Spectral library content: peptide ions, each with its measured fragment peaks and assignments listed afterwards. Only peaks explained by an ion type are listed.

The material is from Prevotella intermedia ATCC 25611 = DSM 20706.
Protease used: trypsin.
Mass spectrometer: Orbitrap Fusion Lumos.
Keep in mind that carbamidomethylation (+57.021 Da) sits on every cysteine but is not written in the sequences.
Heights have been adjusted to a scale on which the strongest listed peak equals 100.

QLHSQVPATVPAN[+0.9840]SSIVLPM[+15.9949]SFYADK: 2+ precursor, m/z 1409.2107
110.071;13 = imm H
225.098;8 = int. HS
245.095;7 = int. PM[+15.9949]
262.140;7 = y2
332.129;6 = int. PM[+15.9949]S
333.178;10 = y3
335.147;7 = int. HSQ-H2O
353.157;9 = int. HSQ
361.198;13 = b3-H2O
362.182;10 = b3-NH3
379.209;34 = b3
448.230;7 = b4-H2O
449.216;8 = b4-NH3
452.226;21 = int. HSQV
466.241;17 = b4
496.240;22 = y4
566.305;8 = a5
576.289;35 = b5-H2O
577.276;43 = b5-NH3
594.300;48 = b5
643.310;10 = y5
665.372;28 = a6
675.359;32 = b6-H2O
676.344;71 = b6-NH3
693.369;100 = b6
730.341;20 = y6
910.431;80 = y8-CH4SO
944.496;15 = b9-H2O
962.505;8 = b9
974.429;81 = y8
1023.515;26 = y9-CH4SO
1043.564;36 = b10-H2O
1061.574;29 = b10
1087.514;21 = y9
1122.581;10 = y10-CH4SO
1186.584;7 = y10
1473.730;18 = y13
1524.755;14 = y14-CH4SO
1588.760;8 = y14
1589.764;8 = y14 M+1
1692.845;21 = y16-CH4SO
1713.877;7 = b17-NH3
1756.844;22 = y16
1843.979;6 = b18
P(correct): 0.95